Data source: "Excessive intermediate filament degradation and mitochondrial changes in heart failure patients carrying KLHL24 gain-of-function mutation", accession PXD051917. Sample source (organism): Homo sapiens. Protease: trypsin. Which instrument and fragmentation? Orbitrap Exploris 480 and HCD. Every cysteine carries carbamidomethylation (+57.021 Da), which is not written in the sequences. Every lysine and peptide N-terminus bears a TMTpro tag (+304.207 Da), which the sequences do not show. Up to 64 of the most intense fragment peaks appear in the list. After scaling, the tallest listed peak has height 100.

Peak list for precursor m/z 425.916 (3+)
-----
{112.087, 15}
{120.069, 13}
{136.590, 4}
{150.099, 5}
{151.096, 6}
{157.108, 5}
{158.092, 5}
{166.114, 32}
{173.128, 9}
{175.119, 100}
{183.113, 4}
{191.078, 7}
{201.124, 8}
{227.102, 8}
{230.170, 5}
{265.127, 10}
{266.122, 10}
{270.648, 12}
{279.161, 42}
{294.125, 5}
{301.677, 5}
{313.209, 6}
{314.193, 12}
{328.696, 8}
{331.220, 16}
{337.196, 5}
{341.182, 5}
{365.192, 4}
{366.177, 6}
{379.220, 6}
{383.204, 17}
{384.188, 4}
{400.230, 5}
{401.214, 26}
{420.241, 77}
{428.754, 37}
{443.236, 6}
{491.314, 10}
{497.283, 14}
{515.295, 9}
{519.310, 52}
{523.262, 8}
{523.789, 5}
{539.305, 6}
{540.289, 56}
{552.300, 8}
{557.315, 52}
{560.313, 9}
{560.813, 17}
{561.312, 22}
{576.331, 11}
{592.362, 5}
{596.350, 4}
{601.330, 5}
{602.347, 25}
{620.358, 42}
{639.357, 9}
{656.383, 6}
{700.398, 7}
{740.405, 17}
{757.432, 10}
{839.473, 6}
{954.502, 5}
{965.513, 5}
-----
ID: DVTVPERR
Estimated confidence: very high
Mods: only the fixed ones
Monoisotopic mass: 1274.7267 Da
Share of listed intensity explained: 75%
Species: Homo sapiens
Measured neutral mass: 1274.726 Da
Fragment ions:
175.119 y1
331.220 y2
166.114 y2(2+)
557.315 y4
279.161 y4(2+)
656.383 y5
328.696 y5(2+)
757.432 y6
379.220 y6(2+)
428.754 y7(2+)
420.241 b1
519.310 b2
620.358 b3
157.108 y1-18
158.092 y1-17
313.209 y2-18
314.193 y2-17
443.236 y3-17
539.305 y4-18
540.289 y4-17
270.648 y4-17(2+)
639.357 y5-17
740.405 y6-17
839.473 y7-17
602.347 b3-18
491.314 a2
592.362 a3
173.128 internal VT-28
183.113 internal VT-18
201.124 internal VT
227.102 internal PE
365.192 internal PER-18
383.204 internal PER
112.087 imm. R-17